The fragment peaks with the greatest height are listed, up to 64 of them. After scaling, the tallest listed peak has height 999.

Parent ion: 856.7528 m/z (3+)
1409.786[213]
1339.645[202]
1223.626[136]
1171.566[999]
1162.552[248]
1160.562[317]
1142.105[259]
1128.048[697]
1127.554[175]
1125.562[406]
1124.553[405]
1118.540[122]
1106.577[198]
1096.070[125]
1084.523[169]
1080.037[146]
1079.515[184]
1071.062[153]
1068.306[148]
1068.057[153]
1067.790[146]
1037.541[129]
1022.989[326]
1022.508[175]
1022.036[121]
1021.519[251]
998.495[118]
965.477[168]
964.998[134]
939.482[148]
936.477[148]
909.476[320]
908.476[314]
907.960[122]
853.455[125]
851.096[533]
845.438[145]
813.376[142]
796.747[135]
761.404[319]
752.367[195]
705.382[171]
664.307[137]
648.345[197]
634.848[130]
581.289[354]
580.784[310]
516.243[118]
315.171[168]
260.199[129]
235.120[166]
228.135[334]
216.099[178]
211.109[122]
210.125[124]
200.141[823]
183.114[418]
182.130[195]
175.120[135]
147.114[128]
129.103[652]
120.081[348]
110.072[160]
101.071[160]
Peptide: QVSPLDDEFAKDVSEFGSLDELK
Assignment confidence: probable
Lower-ranked matches: nothing close
Mods: none; Formula: C113H174N26O42; Monoisotopic mass: 2567.2279 Da; Error: +3.4 ppm; Matched intensity: 42%; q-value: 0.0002; Residues whose order the peaks leave open: Q1-V2, P4-D12, G17-E21
Ions assigned: y1 = 147.114, y2 = 260.199, y7 = 761.404, y8 = 908.476, y9 = 1037.541, y10 = 1124.553, y11 = 1223.626, y20^2 = 1127.554, b2 = 228.135, b3 = 315.171, y1-H2O = 129.103, y20-H2O^2 = 1118.540, y21-NH3^2 = 1162.552, b2-H2O = 210.125, b2-NH3 = 211.109, b10-H2O = 1084.523, b12-H2O^2 = 664.307, a1 = 101.071, a2 = 200.141, precursor-NH3^3 = 851.096, immonium F = 120.081, y8 isotope = 909.476, y10 isotope = 1125.562

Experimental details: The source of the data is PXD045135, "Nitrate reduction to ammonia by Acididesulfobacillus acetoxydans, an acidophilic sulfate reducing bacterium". Sample organism: Acididesulfobacillus acetoxydans. The sample: strain: DSM 29876; material: cells; medium: anoxic basal medium with glycerol and yeast extract; time: mid-exponential phase; treatment: sulfate as electron acceptor (20 mM sulfate). Proteolytic enzyme: trypsin. Instrument: Orbitrap Exploris 480, HCD.